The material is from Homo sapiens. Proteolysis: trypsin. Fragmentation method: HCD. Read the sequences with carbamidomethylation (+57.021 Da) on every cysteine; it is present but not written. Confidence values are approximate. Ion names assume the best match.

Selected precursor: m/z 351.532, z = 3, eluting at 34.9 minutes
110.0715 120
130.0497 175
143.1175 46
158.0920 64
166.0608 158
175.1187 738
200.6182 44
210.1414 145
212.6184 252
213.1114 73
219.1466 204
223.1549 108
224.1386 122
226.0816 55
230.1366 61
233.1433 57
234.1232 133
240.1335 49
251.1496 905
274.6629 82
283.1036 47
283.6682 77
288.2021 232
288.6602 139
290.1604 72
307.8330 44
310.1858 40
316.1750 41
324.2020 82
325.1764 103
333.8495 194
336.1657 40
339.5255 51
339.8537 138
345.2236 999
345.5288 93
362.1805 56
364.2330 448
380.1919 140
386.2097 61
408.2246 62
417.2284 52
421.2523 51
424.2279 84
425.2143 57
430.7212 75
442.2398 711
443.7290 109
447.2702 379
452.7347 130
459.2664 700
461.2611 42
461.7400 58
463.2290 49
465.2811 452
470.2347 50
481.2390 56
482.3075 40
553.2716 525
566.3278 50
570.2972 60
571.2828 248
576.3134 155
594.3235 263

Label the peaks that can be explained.
immonium H 110.0715
y1-NH3 158.0920
y1 175.1187
a2 223.1549
b4-H2O^2 224.1386
y4^2 230.1366
b4^2 233.1433
b2 251.1496
y2 288.2021
b5-H2O^2 288.6602
y3 345.2236
precursor-H2O^3 345.5288
b3 364.2330
y4-NH3 442.2398
b4-H2O 447.2702
y4 459.2664
y8-NH3^2 461.7400
b4 465.2811
HLTE internal 481.2390
a5 566.3278
y5-H2O 570.2972
y5-NH3 571.2828
b5-H2O 576.3134
b5 594.3235

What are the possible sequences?
IHLTENGIR
Conf.: 99%